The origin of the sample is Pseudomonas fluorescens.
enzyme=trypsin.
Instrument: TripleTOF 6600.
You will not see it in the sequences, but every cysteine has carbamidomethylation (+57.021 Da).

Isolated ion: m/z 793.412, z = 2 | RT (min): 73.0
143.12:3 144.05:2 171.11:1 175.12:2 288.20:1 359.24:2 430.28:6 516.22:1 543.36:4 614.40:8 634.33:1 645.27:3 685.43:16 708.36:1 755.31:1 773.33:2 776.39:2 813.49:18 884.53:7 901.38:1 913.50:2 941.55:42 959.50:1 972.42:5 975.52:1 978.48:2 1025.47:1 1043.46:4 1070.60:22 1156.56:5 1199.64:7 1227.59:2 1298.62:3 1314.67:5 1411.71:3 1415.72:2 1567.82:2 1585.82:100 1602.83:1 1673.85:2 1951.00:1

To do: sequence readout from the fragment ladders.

Charge 2+ and m/z 793.412 put the neutral mass of the precursor at 1584.809 Da.

y series, C-terminal end first, starting from the mass of water plus a proton (19.018):
y1 175.12: +156.10 = R
y2 288.20: +113.08 = L/I
y3 359.24: +71.04 = A
y4 430.28: +71.04 = A
y5 543.36: +113.08 = L/I
y6 614.40: +71.04 = A
y7 685.43: +71.03 = A
y8 813.49: +128.06 = Q
y9 884.53: +71.04 = A
y10 941.55: +57.02 = G
y11 1070.60: +129.05 = E
y12 1199.64: +129.04 = E
y13 1314.67: +115.03 = D
y14 1415.72: +101.05 = T
How far from the last y ion to MH+? 170.10 = tentatively A + V, or G + L/I, order unknown

From a start of one proton (1.007), the b ions read from the N-terminal end:
b2 171.11: +170.10 = tentatively A + V, or G + L/I, order unknown
b(n) 516.22: +345.11 = an unread stretch
b(n) 645.27: +129.05 = E
b(n) 773.33: +128.06 = tentatively Q, or A + G, order unknown
b(n) 901.38: +128.05 = Q
b(n) 972.42: +71.04 = A
b(n) 1043.46: +71.04 = A
b(n) 1156.56: +113.10 = L/I
b(n) 1227.59: +71.03 = A
b(n) 1298.62: +71.03 = A
b(n) 1411.71: +113.09 = L/I
End of the b ladder to MH+ - H2O: 156.10 = R

Putting the steps together: [170.10]TDEEGAQAALAALR. This is not a full sequence. L = Leu or Ile.

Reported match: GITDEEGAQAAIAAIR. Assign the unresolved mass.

- GI: calculated 170.106, observed 170.10
Peptide mass: 1584.811 Da (calculated).

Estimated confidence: 0.99
Fragment annotation:
143.12  a2
171.11  b2
175.12  y1
288.20  y2
359.24  y3
430.28  y4
516.22  b5
543.36  y5
614.40  y6
645.27  b6
685.43  y7
708.36  y14²⁺
755.31  b8-H2O
773.33  b8
813.49  y8
884.53  y9
901.38  b9
941.55  y10
972.42  b10
1025.47  b11-H2O
1043.46  b11
1070.60  y11
1156.56  b12
1199.64  y12
1227.59  b13
1298.62  b14
1314.67  y13
1411.71  b15
1415.72  y14
1585.82  precursor